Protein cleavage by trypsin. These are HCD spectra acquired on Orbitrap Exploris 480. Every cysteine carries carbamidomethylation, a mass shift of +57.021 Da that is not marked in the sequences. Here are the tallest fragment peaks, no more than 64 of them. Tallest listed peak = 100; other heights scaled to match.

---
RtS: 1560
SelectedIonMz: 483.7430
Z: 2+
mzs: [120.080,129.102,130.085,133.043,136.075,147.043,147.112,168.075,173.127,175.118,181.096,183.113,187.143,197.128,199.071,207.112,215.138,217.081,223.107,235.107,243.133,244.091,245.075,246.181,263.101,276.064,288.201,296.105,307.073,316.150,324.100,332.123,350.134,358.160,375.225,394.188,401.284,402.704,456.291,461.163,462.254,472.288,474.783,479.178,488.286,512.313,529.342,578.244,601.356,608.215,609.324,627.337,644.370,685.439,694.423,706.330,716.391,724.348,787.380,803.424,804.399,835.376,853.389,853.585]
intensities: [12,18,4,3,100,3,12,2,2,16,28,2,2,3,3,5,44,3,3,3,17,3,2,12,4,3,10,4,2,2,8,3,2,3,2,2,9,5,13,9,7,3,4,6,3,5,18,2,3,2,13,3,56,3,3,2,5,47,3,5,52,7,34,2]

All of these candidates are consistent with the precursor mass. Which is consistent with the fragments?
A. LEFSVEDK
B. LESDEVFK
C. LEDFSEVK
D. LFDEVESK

Answer: C

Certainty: 99%
Annotation: 724.35 is y6; 215.14 is a2; 853.39 is y7; 129.10 is y1-H2O; 243.13 is b2; 609.32 is y5; 120.08 is immonium F; 147.11 is y1; 246.18 is y2; 835.38 is y7-H2O; 462.25 is y4; 479.18 is internal-EDFS; 130.09 is y1-NH3; 358.16 is b3; 332.12 is internal-DFS-H2O; 316.15 is internal-SEV; 350.13 is internal-DFS; 706.33 is y6-H2O; 375.23 is y3